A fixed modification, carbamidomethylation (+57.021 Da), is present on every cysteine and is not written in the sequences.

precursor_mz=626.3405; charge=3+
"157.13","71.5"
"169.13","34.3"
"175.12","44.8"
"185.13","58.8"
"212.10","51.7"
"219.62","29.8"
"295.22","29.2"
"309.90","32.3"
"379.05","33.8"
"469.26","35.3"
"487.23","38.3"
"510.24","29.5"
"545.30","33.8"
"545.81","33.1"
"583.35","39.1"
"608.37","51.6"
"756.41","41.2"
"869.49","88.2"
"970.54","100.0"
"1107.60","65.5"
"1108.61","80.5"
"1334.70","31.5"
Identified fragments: y1 +R = 175.12, y3 +FF = 469.26, y6 +SSL = 756.41, y7 +L = 869.49, y8 +T = 970.54, y9 +H = 1107.60, b2 +IA = 185.13, y9-H2O²⁺ = 545.30, a2 = 157.13, internal PN = 212.10, y9+i = 1108.61
Suggested sequence: IAPNFQVHTLSSLFFR
Confidence: 99%
Calculated monoisotopic mass: 1875.9996 Da
Precursor mass error: +0.1 ppm
Bonds covered: 7 of 15
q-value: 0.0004
Protein: Isocitrate dehydrogenase kinase/phosphatase (aceK, Q1LS86)
Protein's organism: Cupriavidus metallidurans
Neutral mass: 1876.000 Da
Order not fixed by the main ion series: I1-A2, P3-V7, S11-L13

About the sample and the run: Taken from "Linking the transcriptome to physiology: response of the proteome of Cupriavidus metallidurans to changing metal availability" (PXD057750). The sample was taken from Cupriavidus metallidurans CH34. Sample conditions: medium: Tris-buffered mineral salt medium with sodium gluconate. Enzyme used for proteolysis: trypsin. Which instrument and fragmentation? Orbitrap Exploris 480 and HCD.